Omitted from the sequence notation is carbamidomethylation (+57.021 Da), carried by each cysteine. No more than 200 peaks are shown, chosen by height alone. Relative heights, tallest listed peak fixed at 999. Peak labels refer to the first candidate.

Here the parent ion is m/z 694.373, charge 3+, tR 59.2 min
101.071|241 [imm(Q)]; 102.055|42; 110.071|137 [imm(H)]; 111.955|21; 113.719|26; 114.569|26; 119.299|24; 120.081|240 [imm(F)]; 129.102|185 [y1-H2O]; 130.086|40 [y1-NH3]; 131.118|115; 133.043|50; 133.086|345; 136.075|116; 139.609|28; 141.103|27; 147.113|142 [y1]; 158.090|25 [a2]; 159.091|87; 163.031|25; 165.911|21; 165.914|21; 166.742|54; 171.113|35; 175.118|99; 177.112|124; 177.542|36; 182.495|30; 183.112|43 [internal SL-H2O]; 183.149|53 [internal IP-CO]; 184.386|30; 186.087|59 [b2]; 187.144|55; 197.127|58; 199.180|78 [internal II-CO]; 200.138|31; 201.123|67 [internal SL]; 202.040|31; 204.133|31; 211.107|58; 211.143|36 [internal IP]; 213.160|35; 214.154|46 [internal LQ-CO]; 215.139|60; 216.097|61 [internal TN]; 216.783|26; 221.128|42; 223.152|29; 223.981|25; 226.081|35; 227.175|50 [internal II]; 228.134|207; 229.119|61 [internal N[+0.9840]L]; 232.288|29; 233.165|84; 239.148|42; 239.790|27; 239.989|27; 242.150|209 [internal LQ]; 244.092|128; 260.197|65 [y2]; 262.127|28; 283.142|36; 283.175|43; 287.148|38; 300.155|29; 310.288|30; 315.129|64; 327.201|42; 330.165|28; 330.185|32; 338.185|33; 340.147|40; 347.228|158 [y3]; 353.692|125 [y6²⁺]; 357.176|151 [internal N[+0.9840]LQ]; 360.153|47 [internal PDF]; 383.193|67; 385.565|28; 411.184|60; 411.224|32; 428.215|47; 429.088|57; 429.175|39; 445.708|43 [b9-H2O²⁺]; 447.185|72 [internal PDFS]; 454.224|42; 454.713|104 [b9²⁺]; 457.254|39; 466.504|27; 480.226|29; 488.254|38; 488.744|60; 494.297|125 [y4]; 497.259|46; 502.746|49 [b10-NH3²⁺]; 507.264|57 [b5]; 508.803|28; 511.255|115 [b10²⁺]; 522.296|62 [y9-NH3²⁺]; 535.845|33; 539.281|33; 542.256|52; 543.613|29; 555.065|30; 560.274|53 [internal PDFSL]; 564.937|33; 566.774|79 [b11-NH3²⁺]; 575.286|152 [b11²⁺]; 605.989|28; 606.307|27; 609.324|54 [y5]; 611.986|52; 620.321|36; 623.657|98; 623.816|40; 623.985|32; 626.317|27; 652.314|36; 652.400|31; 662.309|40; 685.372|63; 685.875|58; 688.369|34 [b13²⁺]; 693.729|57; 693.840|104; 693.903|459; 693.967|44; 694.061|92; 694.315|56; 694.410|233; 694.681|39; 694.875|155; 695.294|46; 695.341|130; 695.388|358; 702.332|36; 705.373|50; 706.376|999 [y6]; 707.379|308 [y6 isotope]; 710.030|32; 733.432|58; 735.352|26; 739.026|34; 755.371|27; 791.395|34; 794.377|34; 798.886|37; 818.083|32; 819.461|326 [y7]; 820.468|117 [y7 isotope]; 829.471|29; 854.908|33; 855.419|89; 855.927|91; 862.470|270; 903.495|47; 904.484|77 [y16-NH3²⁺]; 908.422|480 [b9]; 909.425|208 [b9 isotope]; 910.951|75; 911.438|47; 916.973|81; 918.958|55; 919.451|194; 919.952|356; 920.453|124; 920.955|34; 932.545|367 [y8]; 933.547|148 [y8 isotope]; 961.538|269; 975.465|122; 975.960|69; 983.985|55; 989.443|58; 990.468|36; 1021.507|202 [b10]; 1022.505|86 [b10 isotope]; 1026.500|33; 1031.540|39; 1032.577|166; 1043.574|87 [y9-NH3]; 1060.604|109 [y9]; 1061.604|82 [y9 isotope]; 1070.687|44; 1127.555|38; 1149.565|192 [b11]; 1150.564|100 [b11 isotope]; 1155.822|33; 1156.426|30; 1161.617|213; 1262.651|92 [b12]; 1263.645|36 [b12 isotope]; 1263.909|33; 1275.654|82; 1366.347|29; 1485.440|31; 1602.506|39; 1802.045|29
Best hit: ANALHATNN[+0.9840]LQIIPDFSLK
Conf.: weak
Could also be: ANALHATN[+0.9840]NLQIIPDFSLK - weak
Protein match: Rabankyrin-5 (ANKFY1, Q9P2R3)
Organism: Homo sapiens

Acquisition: The biological material was derived from Homo sapiens. Sample conditions: clinical group: histologically normal; time: fetal; material: brain; extract: SDS-PAGE gel protein fractionation; method: gel fractionation, LTQ Orbitrap Velos; fraction: 08. The digest was prepared with trypsin. For these spectra the fragmentation method was HCD.